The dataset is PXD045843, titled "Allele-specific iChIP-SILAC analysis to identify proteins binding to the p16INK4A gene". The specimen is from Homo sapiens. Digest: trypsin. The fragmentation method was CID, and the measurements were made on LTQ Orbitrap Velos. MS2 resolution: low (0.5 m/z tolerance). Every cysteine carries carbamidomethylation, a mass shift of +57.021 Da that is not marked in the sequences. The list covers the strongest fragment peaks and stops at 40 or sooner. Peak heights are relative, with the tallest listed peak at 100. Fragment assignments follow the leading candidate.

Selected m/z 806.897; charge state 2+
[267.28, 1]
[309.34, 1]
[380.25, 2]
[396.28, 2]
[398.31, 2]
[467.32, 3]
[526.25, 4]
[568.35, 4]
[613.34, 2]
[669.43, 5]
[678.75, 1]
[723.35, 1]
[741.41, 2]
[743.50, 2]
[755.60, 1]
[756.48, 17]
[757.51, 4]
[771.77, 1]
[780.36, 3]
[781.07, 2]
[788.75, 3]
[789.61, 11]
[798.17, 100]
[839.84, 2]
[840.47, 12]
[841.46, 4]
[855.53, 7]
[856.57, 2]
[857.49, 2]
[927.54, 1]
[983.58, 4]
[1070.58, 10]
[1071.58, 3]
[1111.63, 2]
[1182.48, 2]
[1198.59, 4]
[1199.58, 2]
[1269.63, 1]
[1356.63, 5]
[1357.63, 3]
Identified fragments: 798.17: prec-H2O++, 756.48: y7+, 840.47: b8-NH3+, 1070.58: y10+, 855.53: y8+, 669.43: y6+, 1356.63: y13+, 841.46: b8-NH3+ M+1, 568.35: y5+, 757.51: y7+ M+1, 1198.59: y11+, 983.58: y9+, 526.25: b5-NH3+, 1071.58: y10+ M+1, 467.32: y4+, 1357.63: y13+ M+1, 856.57: y8+ M+1, 613.34: b6-NH3+, 398.31: b4-NH3+, 857.49: b8+, 741.41: b7-NH3+, 396.28: y3+, 267.28: y2+
Top hit: QQSAQSQVSTTAENK(+6), probability 99%
Modified residues: a heavy SILAC label on K15; Formula: C57[13C]6H107N21O28; Matched intensity: 84%; Backbone bonds with an ion: 11 of 14; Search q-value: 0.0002; Precursor neutral mass: 1611.779 Da; Stretches of unproven order: S3-A4, N14-K15